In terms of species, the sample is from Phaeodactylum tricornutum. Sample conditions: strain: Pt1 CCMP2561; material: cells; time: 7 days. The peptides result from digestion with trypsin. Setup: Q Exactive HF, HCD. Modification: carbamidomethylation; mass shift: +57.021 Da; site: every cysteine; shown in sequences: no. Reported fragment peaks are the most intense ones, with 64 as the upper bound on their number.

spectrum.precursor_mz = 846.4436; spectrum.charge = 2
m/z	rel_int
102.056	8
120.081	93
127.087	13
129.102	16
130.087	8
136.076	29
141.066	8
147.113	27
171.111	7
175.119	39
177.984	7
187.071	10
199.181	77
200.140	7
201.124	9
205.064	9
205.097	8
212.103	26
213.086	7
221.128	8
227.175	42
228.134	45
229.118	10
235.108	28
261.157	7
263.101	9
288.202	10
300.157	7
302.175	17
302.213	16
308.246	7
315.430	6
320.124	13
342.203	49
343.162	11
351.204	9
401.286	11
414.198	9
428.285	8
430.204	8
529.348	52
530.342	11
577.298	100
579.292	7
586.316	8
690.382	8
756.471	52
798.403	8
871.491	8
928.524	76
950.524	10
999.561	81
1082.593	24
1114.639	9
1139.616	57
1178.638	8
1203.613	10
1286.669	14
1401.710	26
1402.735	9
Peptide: LLDFGM(ox)AGDNIGALLR, 0.99
PTMs: oxidation on M6
Molecular formula: C74H122N20O23S
Calculated monoisotopic mass: 1690.8712 Da
Precursor mass error: +0.8 ppm
Matched intensity: 65%
Bonds covered: 11 of 15
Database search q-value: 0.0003
Source protein: Elongation factor Tu, chloroplastic (TufA, B7GA11)
Location: 297-312
Organism: Phaeodactylum tricornutum
Observed mass: 1690.873 Da
Order not fixed by the main ion series: G5-M6, N10-I11, G12-A13
Peak annotations:
  120.081 imm F
  999.561 y_10
  199.181 a_2
  928.524 y_9
  1139.616 y_12-CH4SO
  756.471 y_7
  529.348 y_5
  342.203 b_3
  228.134 internal-NI
  227.175 b_2
  175.119 y_1
  235.108 internal-DF-CO
  1401.710 y_14-CH4SO
  1082.593 y_11-CH4SO
  320.124 internal-DFG
  343.162 internal-DNI
  401.286 y_3
  288.202 y_2
  1203.613 y_12
  229.118 internal-LD
  205.064 internal-GM(ox)
  263.101 internal-DF
  201.124 internal-LD-CO
  871.491 y_8
  205.097 internal-FG
  171.111 internal-IG
  200.140 internal-NI-CO